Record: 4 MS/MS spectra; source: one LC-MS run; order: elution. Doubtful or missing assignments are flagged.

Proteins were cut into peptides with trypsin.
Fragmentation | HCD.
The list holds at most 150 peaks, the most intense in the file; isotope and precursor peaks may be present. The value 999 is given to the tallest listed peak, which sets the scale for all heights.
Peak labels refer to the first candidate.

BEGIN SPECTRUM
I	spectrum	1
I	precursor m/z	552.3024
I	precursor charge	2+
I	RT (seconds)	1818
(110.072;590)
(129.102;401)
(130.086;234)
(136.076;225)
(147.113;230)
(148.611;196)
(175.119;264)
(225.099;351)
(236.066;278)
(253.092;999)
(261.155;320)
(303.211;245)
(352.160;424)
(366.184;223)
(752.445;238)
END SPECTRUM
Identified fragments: y1 +K 147.113, y2 +N 261.155, y6 752.445, b2 +DH 253.092, b3 +V 352.160, y1-H2O 129.102, y1-NH3 130.086, a2 225.099, H immonium 110.072
Best match: DHVLQHLNK [0.85]; or another sequence or form [0.15]
Formula: C48H78N16O14
Error: +1.7 ppm
Bond coverage: 4 of 8

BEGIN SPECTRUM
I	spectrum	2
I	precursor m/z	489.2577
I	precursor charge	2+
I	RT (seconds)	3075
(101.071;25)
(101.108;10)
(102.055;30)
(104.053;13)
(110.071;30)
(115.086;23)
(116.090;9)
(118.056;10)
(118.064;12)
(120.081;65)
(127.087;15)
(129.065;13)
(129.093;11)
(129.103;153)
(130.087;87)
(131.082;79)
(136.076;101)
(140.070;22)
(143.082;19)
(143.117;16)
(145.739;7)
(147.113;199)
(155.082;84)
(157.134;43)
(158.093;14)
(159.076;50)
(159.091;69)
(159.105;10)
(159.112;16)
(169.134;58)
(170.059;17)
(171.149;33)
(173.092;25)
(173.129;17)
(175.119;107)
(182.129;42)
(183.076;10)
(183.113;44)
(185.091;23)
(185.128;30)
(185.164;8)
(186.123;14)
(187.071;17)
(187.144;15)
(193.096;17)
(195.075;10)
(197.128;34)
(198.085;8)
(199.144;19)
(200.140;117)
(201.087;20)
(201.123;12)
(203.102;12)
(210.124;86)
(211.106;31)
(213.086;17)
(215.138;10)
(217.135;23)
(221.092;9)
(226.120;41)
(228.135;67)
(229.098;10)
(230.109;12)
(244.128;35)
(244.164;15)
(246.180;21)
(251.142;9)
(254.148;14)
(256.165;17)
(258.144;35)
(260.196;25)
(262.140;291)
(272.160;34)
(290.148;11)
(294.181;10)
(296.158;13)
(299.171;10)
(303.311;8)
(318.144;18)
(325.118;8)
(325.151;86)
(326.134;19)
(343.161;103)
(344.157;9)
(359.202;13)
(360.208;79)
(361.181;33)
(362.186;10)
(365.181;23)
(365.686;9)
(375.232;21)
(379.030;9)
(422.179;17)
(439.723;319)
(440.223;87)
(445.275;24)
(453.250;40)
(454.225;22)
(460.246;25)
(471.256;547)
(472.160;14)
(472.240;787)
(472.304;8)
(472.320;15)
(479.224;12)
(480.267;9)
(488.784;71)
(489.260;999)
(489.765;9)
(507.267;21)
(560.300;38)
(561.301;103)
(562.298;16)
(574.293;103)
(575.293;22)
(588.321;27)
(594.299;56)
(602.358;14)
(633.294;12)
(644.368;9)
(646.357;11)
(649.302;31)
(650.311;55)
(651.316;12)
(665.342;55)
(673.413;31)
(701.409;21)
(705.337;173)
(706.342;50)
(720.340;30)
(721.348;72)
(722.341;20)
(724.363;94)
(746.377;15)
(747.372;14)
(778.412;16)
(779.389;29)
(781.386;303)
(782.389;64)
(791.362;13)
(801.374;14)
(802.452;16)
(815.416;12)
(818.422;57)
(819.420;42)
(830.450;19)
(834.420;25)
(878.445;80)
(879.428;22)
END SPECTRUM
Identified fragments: y1 +R 175.119, y3 +SI 375.232, y5 +GE 561.301, y6 +Y 724.363, y7 +G 781.386, y8 +P 878.445, y8++ 439.723, b2 +VP 197.128, b3 +G 254.148, y1-NH3 158.093, y4-NH3++ 244.128, a2 169.134, precursor++ 489.260, int PGY 318.144, E immonium 102.055, Y immonium 136.076, y8++ M+1 440.223, precursor++ M+1 489.765, y7 M+1 782.389
Best match: VPGYGESIR [0.80]; or another sequence or form [0.20]

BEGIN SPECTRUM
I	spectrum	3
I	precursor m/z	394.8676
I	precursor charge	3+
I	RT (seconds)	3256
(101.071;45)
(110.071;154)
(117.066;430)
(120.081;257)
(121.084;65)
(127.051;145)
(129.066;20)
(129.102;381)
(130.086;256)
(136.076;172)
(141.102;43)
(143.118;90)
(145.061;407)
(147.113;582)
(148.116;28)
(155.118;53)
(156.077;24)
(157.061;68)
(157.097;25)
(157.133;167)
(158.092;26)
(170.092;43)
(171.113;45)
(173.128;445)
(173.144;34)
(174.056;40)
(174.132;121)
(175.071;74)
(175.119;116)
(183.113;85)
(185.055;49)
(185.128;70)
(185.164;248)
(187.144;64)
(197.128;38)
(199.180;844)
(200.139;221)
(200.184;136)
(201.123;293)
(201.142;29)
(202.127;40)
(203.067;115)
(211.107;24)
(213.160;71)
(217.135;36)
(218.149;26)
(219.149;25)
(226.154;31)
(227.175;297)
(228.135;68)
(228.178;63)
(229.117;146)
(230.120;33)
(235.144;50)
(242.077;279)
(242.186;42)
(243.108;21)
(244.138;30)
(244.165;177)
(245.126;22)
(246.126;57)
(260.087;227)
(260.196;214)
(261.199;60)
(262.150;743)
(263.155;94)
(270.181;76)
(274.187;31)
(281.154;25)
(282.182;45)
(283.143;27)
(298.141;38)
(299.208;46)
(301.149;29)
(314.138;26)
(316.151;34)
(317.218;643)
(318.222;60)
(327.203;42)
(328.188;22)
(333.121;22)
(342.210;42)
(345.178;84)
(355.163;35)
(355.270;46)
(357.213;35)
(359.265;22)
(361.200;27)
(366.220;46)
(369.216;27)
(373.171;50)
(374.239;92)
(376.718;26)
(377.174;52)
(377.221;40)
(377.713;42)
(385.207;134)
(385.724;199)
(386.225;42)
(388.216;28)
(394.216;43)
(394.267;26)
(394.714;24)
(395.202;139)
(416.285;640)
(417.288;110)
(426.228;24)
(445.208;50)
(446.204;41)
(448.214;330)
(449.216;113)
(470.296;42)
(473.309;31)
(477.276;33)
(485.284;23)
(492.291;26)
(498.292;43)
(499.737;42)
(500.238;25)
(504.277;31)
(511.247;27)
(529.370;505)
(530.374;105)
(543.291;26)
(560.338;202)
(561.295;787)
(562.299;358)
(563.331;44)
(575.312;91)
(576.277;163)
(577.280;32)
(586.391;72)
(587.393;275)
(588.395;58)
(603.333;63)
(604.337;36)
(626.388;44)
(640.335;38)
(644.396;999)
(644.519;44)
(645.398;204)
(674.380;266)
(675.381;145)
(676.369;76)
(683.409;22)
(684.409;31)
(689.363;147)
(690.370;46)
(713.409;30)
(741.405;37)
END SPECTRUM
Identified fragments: none made
Best match: unidentified

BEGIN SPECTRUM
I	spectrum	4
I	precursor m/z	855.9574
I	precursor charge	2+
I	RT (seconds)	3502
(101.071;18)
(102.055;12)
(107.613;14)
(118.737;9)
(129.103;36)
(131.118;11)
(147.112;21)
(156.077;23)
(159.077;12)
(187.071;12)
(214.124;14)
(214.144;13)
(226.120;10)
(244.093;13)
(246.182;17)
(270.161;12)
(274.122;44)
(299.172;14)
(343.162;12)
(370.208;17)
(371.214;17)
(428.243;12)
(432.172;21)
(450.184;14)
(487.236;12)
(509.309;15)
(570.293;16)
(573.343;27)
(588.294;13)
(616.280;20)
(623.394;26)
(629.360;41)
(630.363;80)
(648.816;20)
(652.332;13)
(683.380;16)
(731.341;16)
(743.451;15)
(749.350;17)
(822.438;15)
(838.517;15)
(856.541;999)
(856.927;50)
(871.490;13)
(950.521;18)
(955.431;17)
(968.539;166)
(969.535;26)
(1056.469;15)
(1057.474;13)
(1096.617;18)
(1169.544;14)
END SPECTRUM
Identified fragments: none made
Best match: unknown